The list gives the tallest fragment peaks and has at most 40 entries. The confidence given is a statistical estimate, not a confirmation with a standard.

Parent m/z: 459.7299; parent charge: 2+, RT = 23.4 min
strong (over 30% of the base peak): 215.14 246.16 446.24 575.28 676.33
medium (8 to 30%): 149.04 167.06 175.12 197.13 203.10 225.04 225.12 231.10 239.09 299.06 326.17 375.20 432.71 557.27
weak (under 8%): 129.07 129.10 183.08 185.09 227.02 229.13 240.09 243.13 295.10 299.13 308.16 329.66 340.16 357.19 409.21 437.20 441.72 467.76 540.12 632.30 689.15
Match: ELTEAEAR
Confidence: 0.99
Other possibilities: -
Modifications: none
Molecular formula: C37H63N11O16
Precursor mass error: -0.2 ppm
Bond coverage: 6 of 7
From protein: Immunoglobulin A1 protease (iga, Q59947)
Protein positions: 1740-1747
Protein's organism: Streptococcus pneumoniae
Neutral mass: 917.445 Da
Order taken from the database: E1-L2
What each peak is: y1 = 175.12; y2 = 246.16; y3 = 375.20; y4 = 446.24; y5 = 575.28; y6 = 676.33; b2 = 243.13; y2-NH3 = 229.13; y3-H2O = 357.19; y5-H2O = 557.27; y6-H2O++ = 329.66; b2-H2O = 225.12; b3-H2O = 326.17; a2 = 215.14; int(TE-CO) = 203.10; int(TE) = 231.10

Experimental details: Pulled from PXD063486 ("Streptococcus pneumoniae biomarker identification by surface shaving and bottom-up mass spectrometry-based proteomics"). The sample was obtained from Streptococcus pneumoniae. Sample conditions: strain: CCUG 17113; material: intact cells (surface-shaved peptides); medium: Columbia agar with 5% horse blood; time: 18 h (stationary phase); extract: trypsin surface shaving; method: Orbitrap Fusion Lumos, DDA. The peptides result from digestion with trypsin.